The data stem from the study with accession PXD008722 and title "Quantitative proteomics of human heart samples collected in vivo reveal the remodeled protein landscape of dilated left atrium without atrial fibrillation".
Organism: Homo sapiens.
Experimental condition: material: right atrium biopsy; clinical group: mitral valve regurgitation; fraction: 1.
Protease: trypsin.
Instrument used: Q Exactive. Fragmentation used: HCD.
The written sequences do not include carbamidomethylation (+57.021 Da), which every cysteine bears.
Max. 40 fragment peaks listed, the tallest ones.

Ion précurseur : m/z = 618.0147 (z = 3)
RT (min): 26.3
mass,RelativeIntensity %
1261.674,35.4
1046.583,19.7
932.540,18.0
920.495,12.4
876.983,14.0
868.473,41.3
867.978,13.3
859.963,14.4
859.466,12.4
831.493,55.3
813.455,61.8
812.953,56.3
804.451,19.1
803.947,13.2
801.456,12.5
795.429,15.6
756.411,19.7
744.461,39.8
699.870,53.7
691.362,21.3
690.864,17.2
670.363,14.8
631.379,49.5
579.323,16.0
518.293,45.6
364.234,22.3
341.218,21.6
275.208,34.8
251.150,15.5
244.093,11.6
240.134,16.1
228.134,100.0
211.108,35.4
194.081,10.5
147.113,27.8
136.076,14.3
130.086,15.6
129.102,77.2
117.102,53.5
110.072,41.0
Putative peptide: VQLLHSQNTSLINQ(+0.98)KK, moderate, 65%; else VQLLHSQNTSLIN(+0.98)QKK, very low, 35%
Assignments, assuming the first: 147.113 is y(1), 275.208 is y(2), 518.293 is y(4), 631.379 is y(5), 744.461 is y(6), 831.493 is y(7), 932.540 is y(8), 1046.583 is y(9), 1261.674 is y(11), 699.870 is y(12)++, 756.411 is y(13)++, 812.953 is y(14)++, 876.983 is y(15)++, 228.134 is b(2), 341.218 is b(3), 920.495 is b(8), 129.102 is y(1)-H2O, 130.086 is y(1)-NH3, 690.864 is y(12)-H2O++, 691.362 is y(12)-NH3++, 803.947 is y(14)-H2O++, 867.978 is y(15)-H2O++, 868.473 is y(15)-NH3++, 211.108 is b(2)-NH3, 244.093 is NQ(+0.98) internal, 251.150 is LH internal, 364.234 is LLH internal, 110.072 is imm H, 804.451 is y(14)-H2O++ M+1, 813.455 is y(14)++ M+1